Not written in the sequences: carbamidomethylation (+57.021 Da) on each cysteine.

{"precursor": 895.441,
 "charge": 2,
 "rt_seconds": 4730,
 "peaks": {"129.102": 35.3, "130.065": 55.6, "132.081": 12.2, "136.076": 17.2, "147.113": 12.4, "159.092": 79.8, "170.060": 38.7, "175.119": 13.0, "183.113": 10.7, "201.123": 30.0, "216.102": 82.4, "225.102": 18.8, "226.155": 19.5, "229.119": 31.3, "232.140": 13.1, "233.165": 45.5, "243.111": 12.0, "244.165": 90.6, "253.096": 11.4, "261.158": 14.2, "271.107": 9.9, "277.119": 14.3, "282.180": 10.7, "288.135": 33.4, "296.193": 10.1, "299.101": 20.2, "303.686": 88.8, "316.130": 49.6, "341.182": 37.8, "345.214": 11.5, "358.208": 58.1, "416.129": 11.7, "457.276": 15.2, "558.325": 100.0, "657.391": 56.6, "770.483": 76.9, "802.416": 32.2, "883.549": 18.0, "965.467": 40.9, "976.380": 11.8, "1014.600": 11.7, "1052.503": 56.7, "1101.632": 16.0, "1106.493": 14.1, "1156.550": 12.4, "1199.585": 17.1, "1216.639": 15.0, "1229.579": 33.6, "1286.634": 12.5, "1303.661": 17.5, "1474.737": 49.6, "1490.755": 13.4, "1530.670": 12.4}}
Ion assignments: y1+ at 147.113, y2+ at 244.165, y3+ at 358.208, y4+ at 457.276, y5+ at 558.325, y6+ at 657.391, y7+ at 770.483, y8+ at 883.549, y9+ at 1014.600, y10+ at 1101.632, y11+ at 1216.639, y14+ at 1474.737, y15++ at 802.416, b2+ at 316.130, y1-H2O+ at 129.102, y2-H2O+ at 226.155, y3-NH3+ at 341.182, a2+ at 288.135, int VT-H2O at 183.113, int VT at 201.123, immonium W at 159.092
Shortlist:
* WEGNSDSMILVTVNPK, 99%
Monoisotopic mass: 1788.8716 Da
Share of listed intensity explained: 52%
Bonds covered: 13 of 15
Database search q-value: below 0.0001
From protein: Biofilm regulatory protein A (brpA, Q8DVR0)
Residues: 77-92
Species: Streptococcus mutans
Observed mass: 1788.867 Da

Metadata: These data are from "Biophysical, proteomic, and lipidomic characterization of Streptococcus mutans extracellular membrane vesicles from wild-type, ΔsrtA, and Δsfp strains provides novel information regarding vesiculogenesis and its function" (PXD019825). organism=Streptococcus mutans serotype C. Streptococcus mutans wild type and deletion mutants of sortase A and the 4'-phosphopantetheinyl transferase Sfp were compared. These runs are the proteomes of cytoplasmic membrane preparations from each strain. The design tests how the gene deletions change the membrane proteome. Sample details: material: cytoplasmic membrane; medium: Terleckyj defined medium; genotype: wild type. Protein digestion was performed with trypsin. For these measurements the instrument was Q Exactive HF.